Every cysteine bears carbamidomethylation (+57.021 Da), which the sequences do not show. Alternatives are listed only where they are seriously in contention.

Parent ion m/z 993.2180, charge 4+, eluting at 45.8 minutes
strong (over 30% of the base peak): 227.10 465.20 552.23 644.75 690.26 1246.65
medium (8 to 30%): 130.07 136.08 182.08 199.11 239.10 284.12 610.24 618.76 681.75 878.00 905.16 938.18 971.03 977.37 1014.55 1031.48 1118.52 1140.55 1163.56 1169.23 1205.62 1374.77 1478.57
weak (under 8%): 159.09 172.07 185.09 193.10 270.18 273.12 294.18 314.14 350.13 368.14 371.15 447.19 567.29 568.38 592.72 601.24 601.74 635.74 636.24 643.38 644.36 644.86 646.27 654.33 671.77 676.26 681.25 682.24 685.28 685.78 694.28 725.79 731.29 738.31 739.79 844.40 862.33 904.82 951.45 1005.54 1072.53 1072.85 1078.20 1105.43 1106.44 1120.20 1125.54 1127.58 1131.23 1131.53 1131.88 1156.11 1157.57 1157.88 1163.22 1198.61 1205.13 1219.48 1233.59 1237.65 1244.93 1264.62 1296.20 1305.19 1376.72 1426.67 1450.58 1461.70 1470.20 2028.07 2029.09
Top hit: NGTGCRSEDQNCVPPLQERKVTPIDSPPVWSPEGY (confident, 99%)
PTMs: only the fixed ones
Chemical formula: C169H261N49O58S2
Calculated monoisotopic mass: 3968.8422 Da
Precursor neutral mass: 3968.843 Da
Residues the ladder does not order: N1-G2, G4-R6, S7-D9, P14-D25, P27-V29
Ion assignments: imm(Y) 136.08 | imm(W) 159.09 | b2 172.07 | y1 182.08 | int. SP 185.09 | int. TP 199.11 | int. PE 227.10 | y2 239.10 | b3 273.12 | int. PEG 284.12 | int. VPP 294.18 | int. SPE 314.14 | y3-H2O 350.13 | y3 368.14 | y4-H2O 447.19 | y4 465.20 | y5 552.23 | int. PPVWS 567.29 | b11-H2O 2+ 601.24 | b11-NH3 2+ 601.74 | b11 2+ 610.24 | b6 646.27 | b12-H2O 2+ 681.25 | b12-NH3 2+ 681.75 | b12 2+ 690.26 | b13-NH3 2+ 731.29 | y6 738.31 | b13 2+ 739.79 | b25 3+ 951.45 | b9 977.37 | y9 1031.48 | b29 3+ 1078.20 | b10 1105.43 | y10 1118.52 | b31 3+ 1169.23 | b11 1219.48 | y22-H2O 2+ 1237.65 | y22 2+ 1246.65 | b25 2+ 1426.67 | a13 1450.58 | b26 2+ 1470.20 | b13 1478.57

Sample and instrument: The sample was taken from Homo sapiens. Sample details: strain: HEK 293T; extract: chymotrypsin digest. Proteolysis: chymotrypsin. Setup: Q Exactive, HCD.